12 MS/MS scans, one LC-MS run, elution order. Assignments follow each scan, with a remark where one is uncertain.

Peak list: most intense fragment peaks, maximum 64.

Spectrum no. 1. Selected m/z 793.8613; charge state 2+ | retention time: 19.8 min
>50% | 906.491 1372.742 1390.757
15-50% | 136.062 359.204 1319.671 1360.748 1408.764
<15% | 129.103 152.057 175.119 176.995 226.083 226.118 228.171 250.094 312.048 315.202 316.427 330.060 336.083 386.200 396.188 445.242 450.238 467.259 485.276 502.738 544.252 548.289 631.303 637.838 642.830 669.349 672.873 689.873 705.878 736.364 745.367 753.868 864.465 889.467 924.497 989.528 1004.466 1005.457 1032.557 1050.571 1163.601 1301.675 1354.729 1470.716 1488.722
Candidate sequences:
- VKSST(ph)PPRQS(ph)PSR | probable
- VKSST(ph)PPRQSPS(ph)R | unlikely
Precursor error: +4.1 ppm
Share of listed intensity explained: 22%
Order not shown by the fragments: V1-K2, S4-T5, P6-S10, P11-S12
Assignments (first sequence): y1 at 175.119, b2 at 228.171, b3 at 315.202, y3 at 359.204, b5-H3PO4 at 485.276, y8 2+ at 502.738, y9-H3PO4 2+ at 544.252, y8-H3PO4 at 906.491, y8 at 1004.466

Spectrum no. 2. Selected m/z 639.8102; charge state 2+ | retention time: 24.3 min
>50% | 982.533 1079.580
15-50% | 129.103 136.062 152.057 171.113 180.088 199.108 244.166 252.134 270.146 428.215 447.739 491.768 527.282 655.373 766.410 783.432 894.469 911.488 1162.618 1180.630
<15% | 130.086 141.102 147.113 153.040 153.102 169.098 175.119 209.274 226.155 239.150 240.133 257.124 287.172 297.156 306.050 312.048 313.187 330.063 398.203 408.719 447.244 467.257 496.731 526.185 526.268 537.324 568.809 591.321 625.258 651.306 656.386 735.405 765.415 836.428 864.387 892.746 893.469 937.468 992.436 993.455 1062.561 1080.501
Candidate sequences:
- TPAQQKVDS(ph)PK | confident
Precursor error: +3.3 ppm
Share of listed intensity explained: 62%
Order not shown by the fragments: T1-P2, D8-S9
Assignments: y1-H2O at 129.103, y1-NH3 at 130.086, int PA-CO at 141.102, y1 at 147.113, int PA at 169.098, a2 at 171.113, b2 at 199.108, y2-H2O at 226.155, y2 at 244.166, b3-H2O at 252.134, int QQ at 257.124, b3 at 270.146, int PAQ at 297.156, y3-H3PO4 at 313.187, b4 at 398.203, y4-H3PO4 at 428.215, y9-H3PO4 2+ at 491.768, y8-NH3 2+ at 496.731, y4 at 526.185, b5 at 526.268, y5-H3PO4 at 527.282, y5 at 625.258, y6-H3PO4 at 655.373, b7-H2O at 735.405, y7-H3PO4 at 783.432, y7-NH3 at 864.387, y8-H3PO4 at 911.488, b9-H3PO4 at 937.468, y9-H3PO4 at 982.533, y8-NH3 at 992.436, y10-H3PO4 at 1079.580, y9 at 1080.501

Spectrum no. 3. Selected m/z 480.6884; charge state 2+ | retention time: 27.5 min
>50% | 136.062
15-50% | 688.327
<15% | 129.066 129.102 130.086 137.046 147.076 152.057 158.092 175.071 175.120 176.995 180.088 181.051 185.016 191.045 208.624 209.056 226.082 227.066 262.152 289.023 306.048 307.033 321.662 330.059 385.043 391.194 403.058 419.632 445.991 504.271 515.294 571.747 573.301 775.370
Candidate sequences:
- SSDS(ph)LESR | confident
Precursor error: +2.6 ppm
Share of listed intensity explained: 19%
Order not shown by the fragments: D3-L5
Assignments: a2 at 147.076, y1-NH3 at 158.092, b2 at 175.071, y1 at 175.120, y2 at 262.152, y3 at 391.194, y5-H3PO4 at 573.301, y6-H3PO4 at 688.327

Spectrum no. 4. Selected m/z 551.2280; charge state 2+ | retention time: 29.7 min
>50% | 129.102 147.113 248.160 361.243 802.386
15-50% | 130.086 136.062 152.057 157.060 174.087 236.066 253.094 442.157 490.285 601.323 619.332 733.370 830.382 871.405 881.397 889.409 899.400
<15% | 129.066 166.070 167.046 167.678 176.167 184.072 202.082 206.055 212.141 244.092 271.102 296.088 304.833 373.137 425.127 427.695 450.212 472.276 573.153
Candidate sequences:
- NSS(ph)NEELTK | probable
- NS(ph)SNEELTK | unlikely
Precursor error: +2.5 ppm
Share of listed intensity explained: 61%
Order not shown by the fragments: N1-S2
Assignments (first sequence): y1-H2O at 129.102, y1-NH3 at 130.086, y1 at 147.113, a2 at 174.087, b2-H2O at 184.072, b2 at 202.082, int NE at 244.092, y2 at 248.160, b3-H3PO4 at 271.102, y3 at 361.243, int NEE at 373.137, y4-H2O at 472.276, y4 at 490.285, y5-H2O at 601.323, y5 at 619.332, y6 at 733.370, y7-H3PO4 at 802.386, y8-H3PO4 at 889.409

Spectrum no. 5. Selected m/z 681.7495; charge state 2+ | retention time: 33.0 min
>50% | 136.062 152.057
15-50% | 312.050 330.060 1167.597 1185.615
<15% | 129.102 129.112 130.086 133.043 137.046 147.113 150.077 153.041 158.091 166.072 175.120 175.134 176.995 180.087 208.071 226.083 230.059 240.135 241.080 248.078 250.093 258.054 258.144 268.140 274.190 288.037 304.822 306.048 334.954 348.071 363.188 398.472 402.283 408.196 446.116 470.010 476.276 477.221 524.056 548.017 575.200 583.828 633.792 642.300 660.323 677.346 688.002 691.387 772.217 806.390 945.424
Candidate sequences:
- C(cam)NS(ph)DESNLSEK | probable
Precursor error: +2.8 ppm
Share of listed intensity explained: 9%
Order not shown by the fragments: C1-D4, S6-N7, S9-E10
Assignments: y1-H2O at 129.102, y1-NH3 at 130.086, a1 at 133.043, y1 at 147.113, b2-NH3 at 258.054, y2-H2O at 258.144, y3 at 363.188, y4 at 476.276, y6-NH3 at 660.323, y6 at 677.346, y7 at 806.390

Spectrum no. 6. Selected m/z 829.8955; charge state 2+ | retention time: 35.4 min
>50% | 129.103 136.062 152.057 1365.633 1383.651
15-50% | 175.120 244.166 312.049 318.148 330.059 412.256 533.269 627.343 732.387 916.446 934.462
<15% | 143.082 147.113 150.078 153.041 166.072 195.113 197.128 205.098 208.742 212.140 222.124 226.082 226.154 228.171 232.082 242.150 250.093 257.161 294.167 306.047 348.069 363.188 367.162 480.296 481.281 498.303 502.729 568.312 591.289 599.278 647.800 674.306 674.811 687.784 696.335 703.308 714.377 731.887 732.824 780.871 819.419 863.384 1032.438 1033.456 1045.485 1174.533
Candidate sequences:
- AAVKQEPPGDSS(ph)PAPK | likely
- AAVKQEPPGDS(ph)SPAPK | unlikely
Assignments (first sequence): y1-H2O at 129.103, b2 at 143.082, y1 at 147.113, y2-H2O at 226.154, b3 at 242.150, y2 at 244.166, y4 at 412.256, b5-H2O at 480.296, b5-NH3 at 481.281, b5 at 498.303, y6-H3PO4 at 568.312, b6 at 627.343, y10-H3PO4 at 934.462, y10 at 1032.438

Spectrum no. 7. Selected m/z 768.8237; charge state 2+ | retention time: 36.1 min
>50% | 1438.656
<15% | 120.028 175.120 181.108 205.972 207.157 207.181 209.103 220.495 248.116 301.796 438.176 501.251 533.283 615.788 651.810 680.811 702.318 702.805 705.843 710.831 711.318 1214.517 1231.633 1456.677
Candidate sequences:
- HAGGDS(ph)QRDVMQR | probable
Precursor error: +1.8 ppm
Share of listed intensity explained: 20%
Order not shown by the fragments: H1-A2, S6-D9, V10-Q12
Assignments: y1 at 175.120, a2 at 181.108, b2 at 209.103, b3-H2O at 248.116, b5 at 438.176, y8-H3PO4 2+ at 501.251, y4 at 533.283, y11-H3PO4 2+ at 615.788, y9 at 1214.517

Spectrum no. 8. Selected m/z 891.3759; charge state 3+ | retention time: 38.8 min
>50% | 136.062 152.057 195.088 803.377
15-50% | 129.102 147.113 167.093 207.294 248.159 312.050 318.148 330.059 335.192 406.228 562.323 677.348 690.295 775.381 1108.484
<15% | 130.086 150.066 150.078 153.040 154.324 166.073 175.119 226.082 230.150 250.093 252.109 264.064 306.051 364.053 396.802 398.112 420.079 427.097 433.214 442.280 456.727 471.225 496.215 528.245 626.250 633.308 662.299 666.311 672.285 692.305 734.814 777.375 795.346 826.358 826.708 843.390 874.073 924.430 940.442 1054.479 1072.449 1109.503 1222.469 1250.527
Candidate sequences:
- HGPSSSHIHNTGADS(ph)PSC(cam)SNGVASTK | likely
- HGPSSSHIHNTGADSPS(ph)C(cam)SNGVASTK | unlikely
- HGPSSSHIHNT(ph)GADSPSC(cam)SNGVASTK | unlikely
Assignments (first sequence): y1-H2O at 129.102, y1-NH3 at 130.086, y1 at 147.113, a2 at 167.093, b2 at 195.088, y2-H2O at 230.150, y2 at 248.159, y3 at 335.192, y4 at 406.228, int PSSSH at 496.215, y6 at 562.323, a7 at 662.299, b7-H2O at 672.285, b7 at 690.295, a8 at 775.381, b8 at 803.377, b17-H3PO4 2+ at 826.358, b9 at 940.442, b10 at 1054.479

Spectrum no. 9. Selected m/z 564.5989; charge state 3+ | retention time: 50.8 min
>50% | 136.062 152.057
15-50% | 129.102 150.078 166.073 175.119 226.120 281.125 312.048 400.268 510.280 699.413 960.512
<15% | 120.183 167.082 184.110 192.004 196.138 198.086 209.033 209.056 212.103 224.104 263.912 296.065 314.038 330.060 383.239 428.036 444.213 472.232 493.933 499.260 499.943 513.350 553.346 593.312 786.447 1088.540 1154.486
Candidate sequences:
- AGS(ph)PNPQSSSGELPRK | probable
Precursor error: +4.3 ppm
Share of listed intensity explained: 26%
Order not shown by the fragments: A1-S3, P4-N5, P6-Q7, G11-E12, P14-K16
Assignments: y1-H2O at 129.102, b3-H3PO4 at 198.086, b3 at 296.065, y3-NH3 at 383.239, y3 at 400.268, y4 at 513.350, y11 2+ at 593.312, y6 at 699.413, y7 at 786.447, y9 at 960.512

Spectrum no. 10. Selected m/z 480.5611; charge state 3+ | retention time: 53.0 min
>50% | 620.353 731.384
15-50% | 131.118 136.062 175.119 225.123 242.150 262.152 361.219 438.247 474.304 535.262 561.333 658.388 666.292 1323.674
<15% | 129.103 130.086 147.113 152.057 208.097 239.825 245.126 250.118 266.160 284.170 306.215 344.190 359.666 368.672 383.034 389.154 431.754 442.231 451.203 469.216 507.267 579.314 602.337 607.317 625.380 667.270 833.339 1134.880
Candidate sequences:
- QGSGRES(ph)PSLVSR | confident
Precursor error: +3.4 ppm
Share of listed intensity explained: 25%
Order not shown by the fragments: Q1-S7
Assignments: y1 at 175.119, a3 at 245.126, y2 at 262.152, y3-NH3 at 344.190, y3 at 361.219, b5-NH3 at 469.216, y4 at 474.304, y5 at 561.333, y12-H3PO4 2+ at 607.317, y6 at 658.388

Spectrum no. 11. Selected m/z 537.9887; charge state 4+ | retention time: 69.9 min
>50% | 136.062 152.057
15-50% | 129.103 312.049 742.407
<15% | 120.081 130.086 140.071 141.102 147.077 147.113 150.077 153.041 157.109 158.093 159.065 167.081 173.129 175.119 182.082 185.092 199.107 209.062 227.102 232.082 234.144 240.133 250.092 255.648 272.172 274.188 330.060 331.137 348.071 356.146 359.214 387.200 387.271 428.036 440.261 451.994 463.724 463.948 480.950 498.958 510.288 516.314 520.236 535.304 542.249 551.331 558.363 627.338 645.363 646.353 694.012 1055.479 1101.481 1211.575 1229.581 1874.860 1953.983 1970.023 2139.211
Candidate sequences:
- RRNT(ph)C(cam)NS(ph)TEKPEELVR | possible
- RRNT(ph)C(cam)NST(ph)EKPEELVR | unlikely
- RRNTC(cam)NS(ph)T(ph)EKPEELVR | unlikely
Assignments (first sequence): b2 2+ at 157.109, y1-NH3 at 158.093, y1 at 175.119, b4-H3PO4 2+ at 255.648, y2 at 274.188, y3 at 387.271, b4-H3PO4 at 510.288, y4 at 516.314, y5-H2O at 627.338, y5 at 645.363, y6 at 742.407

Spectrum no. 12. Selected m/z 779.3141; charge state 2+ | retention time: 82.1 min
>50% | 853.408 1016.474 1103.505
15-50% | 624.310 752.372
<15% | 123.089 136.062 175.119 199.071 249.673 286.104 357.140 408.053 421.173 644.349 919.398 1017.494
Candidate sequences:
- S(ph)ASESYTQSFQSR | possible
- SAS(ph)ESYTQSFQSR | unlikely
Assignments (first sequence): y1 at 175.119, b4-H3PO4 at 357.140, y5 at 624.310, y6 at 752.372, y7 at 853.408, y8 at 1016.474, y9 at 1103.505

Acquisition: Sample species: Mus musculus. Peritoneal macrophage lysate (0.5 mg) reduced with TCEP, alkylated with chloroacetamide, trypsin digested; TiO2 phosphopeptide enrichment, HLB desalting; nano reversed-phase LC 240-min gradient, Q Exactive, top-12 data-dependent HCD; PEAKS search. Peptides were generated by digestion with trypsin. MS used: Q Exactive HF.